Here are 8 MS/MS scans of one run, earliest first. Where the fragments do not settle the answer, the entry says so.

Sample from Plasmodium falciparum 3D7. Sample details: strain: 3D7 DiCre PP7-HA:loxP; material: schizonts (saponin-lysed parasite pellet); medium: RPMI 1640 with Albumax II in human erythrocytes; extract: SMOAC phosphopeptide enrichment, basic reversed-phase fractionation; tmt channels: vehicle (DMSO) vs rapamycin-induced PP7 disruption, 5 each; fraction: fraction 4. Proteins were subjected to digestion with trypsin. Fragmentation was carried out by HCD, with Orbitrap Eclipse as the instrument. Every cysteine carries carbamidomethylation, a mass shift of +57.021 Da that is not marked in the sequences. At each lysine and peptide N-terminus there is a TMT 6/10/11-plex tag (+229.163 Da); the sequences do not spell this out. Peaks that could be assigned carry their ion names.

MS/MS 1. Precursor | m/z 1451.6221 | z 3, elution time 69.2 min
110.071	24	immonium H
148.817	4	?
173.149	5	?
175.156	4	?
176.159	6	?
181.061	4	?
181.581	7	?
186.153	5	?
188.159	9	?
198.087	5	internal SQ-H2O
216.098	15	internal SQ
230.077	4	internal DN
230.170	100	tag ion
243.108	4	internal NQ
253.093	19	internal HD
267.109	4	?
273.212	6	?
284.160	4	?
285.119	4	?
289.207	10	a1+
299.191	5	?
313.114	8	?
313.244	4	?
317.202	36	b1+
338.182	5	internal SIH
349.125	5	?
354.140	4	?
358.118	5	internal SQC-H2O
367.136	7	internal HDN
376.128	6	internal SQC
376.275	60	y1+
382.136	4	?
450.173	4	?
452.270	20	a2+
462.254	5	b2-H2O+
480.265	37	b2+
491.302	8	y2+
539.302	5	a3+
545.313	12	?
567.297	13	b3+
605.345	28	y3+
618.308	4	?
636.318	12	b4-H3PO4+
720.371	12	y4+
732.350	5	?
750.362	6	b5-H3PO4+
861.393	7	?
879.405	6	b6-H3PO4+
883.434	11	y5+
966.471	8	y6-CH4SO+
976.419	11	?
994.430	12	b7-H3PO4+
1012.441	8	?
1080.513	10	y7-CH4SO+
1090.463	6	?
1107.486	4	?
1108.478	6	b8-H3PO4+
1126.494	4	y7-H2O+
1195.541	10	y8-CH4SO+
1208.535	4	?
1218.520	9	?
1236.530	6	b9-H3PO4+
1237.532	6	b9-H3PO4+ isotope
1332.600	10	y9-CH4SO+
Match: SYSS[Phospho]NEDNQISQCSQNSSTNTLSIHDNM[Oxidation]YDNDK picked at isotope +2 [very weak, 35%] or SYSSNEDNQIS[Phospho]QCSQNSSTNTLSIHDNM[Oxidation]YDNDK picked at isotope +2 [very weak, 10%] or SYSSNEDNQISQCSQNSSTNTLS[Phospho]IHDNM[Oxidation]YDNDK picked at isotope +2 [very weak, 10%] or SYSSNEDNQISQCSQNS[Phospho]STNTLSIHDNM[Oxidation]YDNDK picked at isotope +2 [very weak, 5%] or other [weak, 40%]
The fragments leave the site open.

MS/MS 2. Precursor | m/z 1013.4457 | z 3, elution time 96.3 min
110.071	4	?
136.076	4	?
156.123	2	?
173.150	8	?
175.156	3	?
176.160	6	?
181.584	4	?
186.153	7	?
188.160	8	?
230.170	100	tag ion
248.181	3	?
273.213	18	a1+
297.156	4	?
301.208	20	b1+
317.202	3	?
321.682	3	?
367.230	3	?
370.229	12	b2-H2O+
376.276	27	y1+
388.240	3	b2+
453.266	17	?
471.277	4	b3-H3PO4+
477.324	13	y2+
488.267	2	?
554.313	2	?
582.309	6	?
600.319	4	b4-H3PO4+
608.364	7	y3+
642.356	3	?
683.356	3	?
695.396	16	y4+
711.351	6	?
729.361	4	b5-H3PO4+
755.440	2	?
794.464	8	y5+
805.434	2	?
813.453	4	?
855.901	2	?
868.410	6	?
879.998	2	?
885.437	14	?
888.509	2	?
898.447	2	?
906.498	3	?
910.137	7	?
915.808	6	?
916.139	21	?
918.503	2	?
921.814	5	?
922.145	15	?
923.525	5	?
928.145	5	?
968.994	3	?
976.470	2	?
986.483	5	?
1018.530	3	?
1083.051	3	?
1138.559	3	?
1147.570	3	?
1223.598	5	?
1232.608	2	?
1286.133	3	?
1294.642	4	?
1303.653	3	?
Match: AST[Phospho]EEVS[Phospho]QERSENS[Phospho]IQVSMTK [very weak, 30%] or AST[Phospho]EEVSQERS[Phospho]ENS[Phospho]IQVSMTK [very weak, 25%] or AST[Phospho]EEVS[Phospho]QERS[Phospho]ENSIQVSMTK [very weak, 20%] or AS[Phospho]TEEVS[Phospho]QERSENS[Phospho]IQVSMTK [very weak, 5%] or other [very weak, 20%]
The fragments leave the site open.

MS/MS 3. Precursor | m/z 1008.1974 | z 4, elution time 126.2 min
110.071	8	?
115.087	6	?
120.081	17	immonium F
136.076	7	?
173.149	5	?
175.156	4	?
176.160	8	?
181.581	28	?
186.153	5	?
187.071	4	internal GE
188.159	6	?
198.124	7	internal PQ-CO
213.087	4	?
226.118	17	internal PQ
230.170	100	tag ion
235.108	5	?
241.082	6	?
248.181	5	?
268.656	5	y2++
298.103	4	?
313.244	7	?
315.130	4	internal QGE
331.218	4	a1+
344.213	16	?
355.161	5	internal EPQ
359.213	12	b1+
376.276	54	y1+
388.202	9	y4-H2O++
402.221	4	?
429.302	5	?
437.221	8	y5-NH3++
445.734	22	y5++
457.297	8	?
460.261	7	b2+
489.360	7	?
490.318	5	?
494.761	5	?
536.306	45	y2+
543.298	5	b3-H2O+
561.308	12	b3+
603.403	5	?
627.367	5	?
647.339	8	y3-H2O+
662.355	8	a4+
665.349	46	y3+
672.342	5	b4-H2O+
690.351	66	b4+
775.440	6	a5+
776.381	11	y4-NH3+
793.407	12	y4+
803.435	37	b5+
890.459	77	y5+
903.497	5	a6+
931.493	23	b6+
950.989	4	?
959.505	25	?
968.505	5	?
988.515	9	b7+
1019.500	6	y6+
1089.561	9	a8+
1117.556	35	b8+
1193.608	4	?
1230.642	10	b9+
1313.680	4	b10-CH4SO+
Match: ETTEIQGEIM[Oxidation]GET[Phospho]KS[Phospho]S[Phospho]IEADFEPQECK [strong, 85%] or other [very weak, 15%]

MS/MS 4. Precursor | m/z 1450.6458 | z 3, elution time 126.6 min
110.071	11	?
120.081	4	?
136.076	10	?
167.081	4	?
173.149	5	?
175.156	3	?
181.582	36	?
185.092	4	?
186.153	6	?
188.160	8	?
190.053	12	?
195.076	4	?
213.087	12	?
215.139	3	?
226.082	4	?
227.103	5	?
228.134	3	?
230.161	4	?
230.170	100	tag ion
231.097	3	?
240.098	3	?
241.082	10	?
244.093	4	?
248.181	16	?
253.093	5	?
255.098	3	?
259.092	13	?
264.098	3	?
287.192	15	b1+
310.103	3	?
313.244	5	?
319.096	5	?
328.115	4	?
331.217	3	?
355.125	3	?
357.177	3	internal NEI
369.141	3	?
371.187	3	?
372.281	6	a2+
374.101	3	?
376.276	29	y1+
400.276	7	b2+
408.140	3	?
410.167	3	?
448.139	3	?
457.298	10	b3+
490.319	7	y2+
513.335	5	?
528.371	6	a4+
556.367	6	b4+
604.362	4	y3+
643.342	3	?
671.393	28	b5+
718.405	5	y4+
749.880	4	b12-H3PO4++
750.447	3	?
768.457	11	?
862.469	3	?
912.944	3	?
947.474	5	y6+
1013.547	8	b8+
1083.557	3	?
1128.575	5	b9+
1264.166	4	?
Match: GLGVDINDDRMT[Phospho]T[Phospho]NEILNEINNNNNNDNDNNNK picked at isotope +1 [moderate, 80%] or other [very weak, 20%]

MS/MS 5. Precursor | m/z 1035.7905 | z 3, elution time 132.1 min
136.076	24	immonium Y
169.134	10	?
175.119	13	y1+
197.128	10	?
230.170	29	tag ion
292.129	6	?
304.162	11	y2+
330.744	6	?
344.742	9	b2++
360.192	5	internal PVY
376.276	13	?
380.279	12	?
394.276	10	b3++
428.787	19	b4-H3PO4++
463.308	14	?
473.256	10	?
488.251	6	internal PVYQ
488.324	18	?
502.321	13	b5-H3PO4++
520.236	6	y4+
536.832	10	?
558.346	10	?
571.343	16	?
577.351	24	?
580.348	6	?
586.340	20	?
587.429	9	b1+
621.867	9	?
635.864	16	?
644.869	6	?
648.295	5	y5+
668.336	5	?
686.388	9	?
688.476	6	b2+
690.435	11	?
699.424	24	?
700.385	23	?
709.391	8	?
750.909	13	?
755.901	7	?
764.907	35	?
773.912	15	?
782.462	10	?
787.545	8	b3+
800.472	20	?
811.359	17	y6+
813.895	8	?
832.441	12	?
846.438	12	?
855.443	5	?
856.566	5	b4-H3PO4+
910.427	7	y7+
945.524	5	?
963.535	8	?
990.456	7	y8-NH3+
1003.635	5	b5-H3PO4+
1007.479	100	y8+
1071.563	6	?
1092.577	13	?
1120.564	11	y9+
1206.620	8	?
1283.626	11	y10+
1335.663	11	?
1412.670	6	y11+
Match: KTVS[Phospho]FS[Phospho]S[Phospho]EEEYIPVYQSEER [very strong, 98%]

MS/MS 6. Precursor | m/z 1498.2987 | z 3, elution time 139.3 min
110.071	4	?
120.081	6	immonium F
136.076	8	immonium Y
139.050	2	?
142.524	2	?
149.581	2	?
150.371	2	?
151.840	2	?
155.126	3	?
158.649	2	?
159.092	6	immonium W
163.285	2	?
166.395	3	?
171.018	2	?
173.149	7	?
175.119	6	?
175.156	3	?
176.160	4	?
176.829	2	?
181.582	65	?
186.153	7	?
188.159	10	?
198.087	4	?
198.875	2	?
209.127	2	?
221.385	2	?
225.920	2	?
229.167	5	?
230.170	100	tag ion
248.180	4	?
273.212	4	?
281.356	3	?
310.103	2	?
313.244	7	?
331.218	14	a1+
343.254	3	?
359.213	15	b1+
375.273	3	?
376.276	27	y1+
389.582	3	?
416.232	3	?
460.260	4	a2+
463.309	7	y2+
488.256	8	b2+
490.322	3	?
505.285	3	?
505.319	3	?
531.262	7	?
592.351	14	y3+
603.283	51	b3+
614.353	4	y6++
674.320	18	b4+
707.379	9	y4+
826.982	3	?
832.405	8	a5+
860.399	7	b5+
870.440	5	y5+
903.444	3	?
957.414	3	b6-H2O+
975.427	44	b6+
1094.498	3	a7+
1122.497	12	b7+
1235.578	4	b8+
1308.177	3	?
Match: EEDAWDFLYNDNTEEDNQES[Phospho]DT[Phospho]TNKYDESK picked at isotope +1 [very weak, 15%] or EEDAWDFLY[Phospho]NDNTEEDNQES[Phospho]DTTNKYDESK picked at isotope +1 [very weak, 15%] or EEDAWDFLYNDNT[Phospho]EEDNQES[Phospho]DTTNKYDESK picked at isotope +1 [very weak, 15%] or EEDAWDFLYNDNTEEDNQES[Phospho]DTT[Phospho]NKYDESK picked at isotope +1 [very weak, 10%] or other [weak, 45%]
The fragments leave the site open.

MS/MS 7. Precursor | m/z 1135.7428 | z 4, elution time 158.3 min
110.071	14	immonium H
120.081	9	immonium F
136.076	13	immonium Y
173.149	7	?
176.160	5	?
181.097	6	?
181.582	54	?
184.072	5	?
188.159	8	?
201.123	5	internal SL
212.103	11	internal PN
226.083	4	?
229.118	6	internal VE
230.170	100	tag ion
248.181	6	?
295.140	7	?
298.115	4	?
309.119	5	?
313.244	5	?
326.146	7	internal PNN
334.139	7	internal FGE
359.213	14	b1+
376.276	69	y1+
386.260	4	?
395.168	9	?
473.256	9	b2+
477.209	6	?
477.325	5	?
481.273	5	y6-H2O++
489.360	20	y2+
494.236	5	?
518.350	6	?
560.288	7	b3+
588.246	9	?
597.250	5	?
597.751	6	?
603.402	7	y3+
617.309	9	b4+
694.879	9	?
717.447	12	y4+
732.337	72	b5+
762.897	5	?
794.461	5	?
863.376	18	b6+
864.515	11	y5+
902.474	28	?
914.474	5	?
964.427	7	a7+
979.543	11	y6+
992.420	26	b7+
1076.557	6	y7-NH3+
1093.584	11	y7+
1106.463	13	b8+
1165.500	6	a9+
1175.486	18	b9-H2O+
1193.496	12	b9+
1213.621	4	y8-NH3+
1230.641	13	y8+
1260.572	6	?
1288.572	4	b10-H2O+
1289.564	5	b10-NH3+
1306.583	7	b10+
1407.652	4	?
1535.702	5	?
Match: ENSGDMENSLVEYT[Phospho]PNNS[Phospho]VFGEVQS[Phospho]IHNDFNNIK [very weak, 35%] or ENSGDMENSLVEY[Phospho]T[Phospho]PNNS[Phospho]VFGEVQSIHNDFNNIK [very weak, 35%] or ENSGDMENSLVEY[Phospho]T[Phospho]PNNSVFGEVQS[Phospho]IHNDFNNIK [very weak, 15%] or ENSGDMENSLVEY[Phospho]TPNNS[Phospho]VFGEVQS[Phospho]IHNDFNNIK [very weak, 5%]
The fragments leave the site open.

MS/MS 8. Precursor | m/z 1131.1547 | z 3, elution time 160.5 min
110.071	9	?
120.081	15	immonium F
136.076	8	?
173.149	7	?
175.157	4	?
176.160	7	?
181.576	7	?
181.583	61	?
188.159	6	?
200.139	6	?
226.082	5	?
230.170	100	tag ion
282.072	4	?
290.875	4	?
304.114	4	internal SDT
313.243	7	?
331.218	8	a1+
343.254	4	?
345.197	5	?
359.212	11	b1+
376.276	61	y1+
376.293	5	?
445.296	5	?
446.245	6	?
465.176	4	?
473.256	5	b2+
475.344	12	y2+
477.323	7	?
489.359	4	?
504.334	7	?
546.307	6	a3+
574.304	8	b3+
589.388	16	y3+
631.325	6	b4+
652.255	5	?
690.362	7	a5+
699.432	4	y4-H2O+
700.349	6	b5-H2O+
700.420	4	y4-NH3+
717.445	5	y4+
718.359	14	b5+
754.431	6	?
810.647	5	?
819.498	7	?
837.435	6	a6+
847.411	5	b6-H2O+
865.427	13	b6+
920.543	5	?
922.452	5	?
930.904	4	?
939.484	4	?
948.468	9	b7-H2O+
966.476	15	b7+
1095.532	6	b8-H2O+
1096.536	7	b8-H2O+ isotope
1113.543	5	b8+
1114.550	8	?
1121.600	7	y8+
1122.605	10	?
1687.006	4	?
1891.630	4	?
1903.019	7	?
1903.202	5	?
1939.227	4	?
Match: ENTGSFTFSS[Phospho]DS[Phospho]NS[Phospho]NLLSDTTQNVK [very weak, 25%] or ENTGSFTFS[Phospho]S[Phospho]DS[Phospho]NSNLLSDTTQNVK [very weak, 20%] or ENTGSFTFS[Phospho]S[Phospho]DSNS[Phospho]NLLSDTTQNVK [very weak, 20%] or ENTGSFTFS[Phospho]SDS[Phospho]NS[Phospho]NLLSDTTQNVK [very weak, 15%] or other [very weak, 20%]
The fragments leave the site open.